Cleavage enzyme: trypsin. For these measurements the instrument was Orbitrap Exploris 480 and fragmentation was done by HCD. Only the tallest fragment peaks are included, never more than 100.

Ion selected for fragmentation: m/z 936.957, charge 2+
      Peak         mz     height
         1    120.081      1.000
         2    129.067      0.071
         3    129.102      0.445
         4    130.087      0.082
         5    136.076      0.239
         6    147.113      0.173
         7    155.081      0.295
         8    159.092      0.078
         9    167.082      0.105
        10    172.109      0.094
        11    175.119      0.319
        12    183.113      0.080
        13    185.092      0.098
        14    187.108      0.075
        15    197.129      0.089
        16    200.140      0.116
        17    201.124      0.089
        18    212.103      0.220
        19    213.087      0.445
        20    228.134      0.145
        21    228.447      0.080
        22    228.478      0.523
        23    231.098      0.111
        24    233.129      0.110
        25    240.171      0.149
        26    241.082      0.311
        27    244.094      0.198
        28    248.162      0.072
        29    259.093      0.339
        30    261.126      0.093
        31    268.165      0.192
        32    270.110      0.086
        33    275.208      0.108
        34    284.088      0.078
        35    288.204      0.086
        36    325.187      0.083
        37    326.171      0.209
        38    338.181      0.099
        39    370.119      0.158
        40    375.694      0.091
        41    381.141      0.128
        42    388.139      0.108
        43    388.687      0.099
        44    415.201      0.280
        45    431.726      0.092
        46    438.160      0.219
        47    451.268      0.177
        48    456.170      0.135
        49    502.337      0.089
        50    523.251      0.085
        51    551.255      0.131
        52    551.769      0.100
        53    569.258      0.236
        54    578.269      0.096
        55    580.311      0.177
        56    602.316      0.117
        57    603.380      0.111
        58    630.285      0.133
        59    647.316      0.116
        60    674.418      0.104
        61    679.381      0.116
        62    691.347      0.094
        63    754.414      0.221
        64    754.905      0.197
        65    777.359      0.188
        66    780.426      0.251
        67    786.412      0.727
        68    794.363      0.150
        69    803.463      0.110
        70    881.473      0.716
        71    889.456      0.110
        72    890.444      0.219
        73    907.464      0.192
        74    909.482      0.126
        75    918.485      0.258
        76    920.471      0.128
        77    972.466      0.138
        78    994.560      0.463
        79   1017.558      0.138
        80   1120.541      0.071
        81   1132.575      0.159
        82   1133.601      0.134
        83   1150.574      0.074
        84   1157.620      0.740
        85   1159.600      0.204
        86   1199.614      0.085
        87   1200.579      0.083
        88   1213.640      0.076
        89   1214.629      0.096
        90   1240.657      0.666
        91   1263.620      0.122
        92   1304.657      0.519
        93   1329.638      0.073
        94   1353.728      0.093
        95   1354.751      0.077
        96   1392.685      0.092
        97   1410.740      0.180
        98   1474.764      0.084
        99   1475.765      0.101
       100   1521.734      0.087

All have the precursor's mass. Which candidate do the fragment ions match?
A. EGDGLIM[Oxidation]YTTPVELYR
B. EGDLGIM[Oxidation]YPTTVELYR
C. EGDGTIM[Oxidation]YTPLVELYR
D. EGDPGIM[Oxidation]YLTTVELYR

D, i.e. EGDPGIM[Oxidation]YLTTVELYR. The b and y ion matches total 6 for A, 8 for B, 6 for C and 14 for D.

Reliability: firm, 99%
Assigned peaks: 136.076 [Y immonium], 175.119 [y1], 268.165 [internal PGI], 270.110 [internal GDP], 284.088 [b3-H2O], 338.181 [y2], 381.141 [b4-H2O], 415.201 [internal PGIM[Oxidation]], 438.160 [b5-H2O], 451.268 [y3], 456.170 [b5], 569.258 [b6], 578.269 [internal PGIM[Oxidation]Y], 580.311 [y4], 679.381 [y5], 691.347 [internal PGIM[Oxidation]YL], 754.414 [y13-CH4SO²⁺], 780.426 [y6], 786.412 [y13²⁺], 881.473 [y7], 994.560 [y8], 1157.620 [y9], 1240.657 [y10-CH4SO], 1304.657 [y10], 1474.764 [y12], 1475.765 [y12 M+1]